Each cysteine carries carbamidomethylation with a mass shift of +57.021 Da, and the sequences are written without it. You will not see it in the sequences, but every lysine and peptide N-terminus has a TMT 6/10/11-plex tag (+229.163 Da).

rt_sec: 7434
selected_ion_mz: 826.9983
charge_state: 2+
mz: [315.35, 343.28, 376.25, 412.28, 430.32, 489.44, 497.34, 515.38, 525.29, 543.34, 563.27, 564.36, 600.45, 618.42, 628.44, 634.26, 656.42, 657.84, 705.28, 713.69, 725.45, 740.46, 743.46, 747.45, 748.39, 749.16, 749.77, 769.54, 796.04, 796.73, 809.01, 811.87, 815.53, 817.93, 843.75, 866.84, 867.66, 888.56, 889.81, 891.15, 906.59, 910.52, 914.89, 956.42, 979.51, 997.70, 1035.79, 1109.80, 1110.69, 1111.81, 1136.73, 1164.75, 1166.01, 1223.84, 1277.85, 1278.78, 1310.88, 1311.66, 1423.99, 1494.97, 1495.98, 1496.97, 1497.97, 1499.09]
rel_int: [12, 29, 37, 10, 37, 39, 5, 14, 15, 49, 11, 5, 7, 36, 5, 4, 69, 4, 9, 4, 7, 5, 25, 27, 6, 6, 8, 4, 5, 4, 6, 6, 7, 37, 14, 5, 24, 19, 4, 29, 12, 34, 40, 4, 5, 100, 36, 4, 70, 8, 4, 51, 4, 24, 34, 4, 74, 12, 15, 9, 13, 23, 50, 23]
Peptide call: ISILSYEQ(deam)IK
Assignment confidence: 99%
Modifications: deamidation on Q8 | Monoisotopic mass: 1651.9802 Da | Precursor mass error: +1.1 ppm | Explained intensity: 72% | Bond coverage: 9 of 9 | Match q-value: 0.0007 | Residues whose order the peaks leave open: none
Assignments:
mz,ion
315.35,a1
343.28,b1
376.25,y1
412.28,b2-H2O
430.32,b2
489.44,y2
515.38,a3
525.29,b3-H2O
543.34,b3
600.45,y3-H2O
618.42,y3
628.44,a4
656.42,b4
725.45,b5-H2O
743.46,b5
747.45,y4
748.39,y4 iso1
817.93,precursor-H2O^2
888.56,b6-H2O
906.59,b6
910.52,y5
979.51,y6-H2O
997.70,y6
1035.79,b7
1110.69,y7
1111.81,y7 iso1
1136.73,a8
1164.75,b8
1223.84,y8
1277.85,b9
1278.78,b9 iso1
1310.88,y9

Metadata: The sample derives from Paratrimastix pyriformis. The proteins were cleaved with trypsin. Which instrument and fragmentation? Orbitrap Fusion and CID. Fragment m/z values are accurate only to about 0.5.